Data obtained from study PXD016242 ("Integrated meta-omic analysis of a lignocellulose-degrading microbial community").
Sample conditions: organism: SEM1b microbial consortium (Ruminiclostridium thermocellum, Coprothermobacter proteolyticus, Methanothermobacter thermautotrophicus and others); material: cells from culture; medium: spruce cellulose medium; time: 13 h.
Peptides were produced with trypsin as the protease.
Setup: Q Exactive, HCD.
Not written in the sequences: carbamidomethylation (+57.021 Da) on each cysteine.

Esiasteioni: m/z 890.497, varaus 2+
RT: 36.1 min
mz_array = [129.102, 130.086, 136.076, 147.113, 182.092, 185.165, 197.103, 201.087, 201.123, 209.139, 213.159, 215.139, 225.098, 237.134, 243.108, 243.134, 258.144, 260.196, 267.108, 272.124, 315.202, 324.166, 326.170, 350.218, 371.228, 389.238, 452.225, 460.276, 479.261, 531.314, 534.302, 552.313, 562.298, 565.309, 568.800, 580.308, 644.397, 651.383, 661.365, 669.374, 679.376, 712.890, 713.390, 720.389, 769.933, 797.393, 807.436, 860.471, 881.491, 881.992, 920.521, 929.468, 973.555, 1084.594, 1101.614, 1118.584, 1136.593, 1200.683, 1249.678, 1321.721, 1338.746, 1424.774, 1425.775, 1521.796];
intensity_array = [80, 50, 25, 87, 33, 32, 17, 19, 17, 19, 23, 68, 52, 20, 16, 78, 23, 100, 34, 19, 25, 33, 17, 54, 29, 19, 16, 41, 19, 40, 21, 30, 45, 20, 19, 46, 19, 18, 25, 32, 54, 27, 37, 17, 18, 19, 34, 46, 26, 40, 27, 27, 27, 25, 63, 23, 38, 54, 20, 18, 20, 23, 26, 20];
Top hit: ELISHVQISEIAAELK (99%)
Formula: C79H134N20O26
Calculated mass: 1778.9778 Da
Intensity explained: 77%
Bonds covered: 13 of 15
Protein: Stage 0 sporulation protein A homolog (Cthe_1805, A3DGE7)
Species: Acetivibrio thermocellus
Order not fixed by the main ion series: E1-L2, S9-E10
Matched peaks: 147.113: y1, 260.196: y2, 389.238: y3, 460.276: y4, 531.314: y5, 644.397: y6, 860.471: y8, 973.555: y9, 1101.614: y10, 1200.683: y11, 669.374: y12^2+, 1424.774: y13, 712.890: y13^2+, 243.134: b2, 580.308: b5, 679.376: b6, 807.436: b7, 920.521: b8, 1136.593: b10, 568.800: b10^2+, 1249.678: b11, 129.102: y1-18, 130.086: y1-17, 371.228: y3-18, 1084.594: y10-17, 562.298: b5-18, 661.365: b6-18, 1118.584: b10-18, 215.139: a2, 552.313: a5, 651.383: a6, 881.491: precursor-18^2+, 197.103: SH-28 internal, 201.087: AE internal, 201.123: IS internal, 209.139: HV-28 internal, 225.098: SH internal, 237.134: HV internal, 272.124: AAE internal, 324.166: SHV internal, 452.225: SHVQ internal, 713.390: y13^2+ isotope, 881.992: precursor-18^2+ isotope, 1425.775: y13 isotope